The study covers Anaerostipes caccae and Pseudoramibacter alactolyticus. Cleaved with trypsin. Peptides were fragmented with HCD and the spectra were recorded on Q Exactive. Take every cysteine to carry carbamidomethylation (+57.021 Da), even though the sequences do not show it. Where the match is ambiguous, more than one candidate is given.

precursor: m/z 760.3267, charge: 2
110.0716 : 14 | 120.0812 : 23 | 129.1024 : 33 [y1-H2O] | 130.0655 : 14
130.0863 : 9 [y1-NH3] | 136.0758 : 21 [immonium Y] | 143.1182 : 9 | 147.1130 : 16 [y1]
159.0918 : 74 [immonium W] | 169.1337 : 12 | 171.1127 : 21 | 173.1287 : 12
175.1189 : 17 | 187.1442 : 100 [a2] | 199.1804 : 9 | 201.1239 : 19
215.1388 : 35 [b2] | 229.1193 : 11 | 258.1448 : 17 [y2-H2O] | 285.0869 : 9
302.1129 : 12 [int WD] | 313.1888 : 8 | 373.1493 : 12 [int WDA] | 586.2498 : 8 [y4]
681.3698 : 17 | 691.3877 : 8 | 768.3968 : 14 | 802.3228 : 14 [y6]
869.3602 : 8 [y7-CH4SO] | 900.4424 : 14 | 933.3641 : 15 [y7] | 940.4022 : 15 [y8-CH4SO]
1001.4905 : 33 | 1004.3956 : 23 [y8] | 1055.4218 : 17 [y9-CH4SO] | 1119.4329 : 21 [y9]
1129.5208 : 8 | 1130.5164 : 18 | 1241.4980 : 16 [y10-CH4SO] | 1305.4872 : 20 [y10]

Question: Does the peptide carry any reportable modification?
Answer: Yes, this peptide has oxidation on M9.

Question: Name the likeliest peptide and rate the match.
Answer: TLWDAMTDM(+15.99)YEK
P(correct): 0.99

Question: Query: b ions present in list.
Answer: b2.

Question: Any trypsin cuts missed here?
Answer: None.

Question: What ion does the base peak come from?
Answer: m/z 187.1442 represents a2, namely the first 2 residues (TL), charge 1+, minus CO.